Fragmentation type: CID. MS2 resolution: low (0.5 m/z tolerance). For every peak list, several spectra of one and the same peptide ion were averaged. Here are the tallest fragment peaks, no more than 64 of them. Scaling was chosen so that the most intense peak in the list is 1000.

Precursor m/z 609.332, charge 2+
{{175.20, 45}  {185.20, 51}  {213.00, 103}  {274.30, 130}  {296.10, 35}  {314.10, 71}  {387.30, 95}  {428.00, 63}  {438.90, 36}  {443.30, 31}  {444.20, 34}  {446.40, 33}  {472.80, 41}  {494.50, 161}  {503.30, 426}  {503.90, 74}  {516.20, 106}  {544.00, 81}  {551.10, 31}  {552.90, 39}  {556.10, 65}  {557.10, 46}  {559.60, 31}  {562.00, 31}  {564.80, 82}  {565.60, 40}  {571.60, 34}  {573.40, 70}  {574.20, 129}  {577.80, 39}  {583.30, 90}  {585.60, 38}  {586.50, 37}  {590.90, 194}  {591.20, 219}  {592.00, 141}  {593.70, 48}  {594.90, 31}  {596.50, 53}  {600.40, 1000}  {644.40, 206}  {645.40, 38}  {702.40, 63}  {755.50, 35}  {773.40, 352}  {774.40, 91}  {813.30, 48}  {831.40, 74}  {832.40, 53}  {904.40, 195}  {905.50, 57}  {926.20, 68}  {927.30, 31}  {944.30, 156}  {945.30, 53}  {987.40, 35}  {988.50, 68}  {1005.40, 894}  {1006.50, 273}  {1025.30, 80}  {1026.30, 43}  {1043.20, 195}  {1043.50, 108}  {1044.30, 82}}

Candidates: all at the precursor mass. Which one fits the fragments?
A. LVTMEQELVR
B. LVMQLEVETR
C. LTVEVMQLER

(A)
b and y ion matches: 17 for A, 9 for B and 6 for C.

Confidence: confident
Fragment annotation:
p-H2O(2+)	600.40
y8	1005.40
y8(2+)	503.30
y6	773.40
y8+i	1006.50
y5	644.40
y7	904.40
b8	944.30
y2	274.30
b5	574.20
b9	1043.50
y4	516.20
b2	213.00
y3	387.30
y6+i	774.40
b9+i	1044.30
b7	831.40
b3	314.10
y8-NH3	988.50
b5-H2O	556.10
b6	702.40
y7+i	905.50
b8+i	945.30
a2	185.20
b7-H2O	813.30
y1	175.20
y9(2+)	552.90
y5+i	645.40
b3-H2O	296.10
y8-H2O	987.40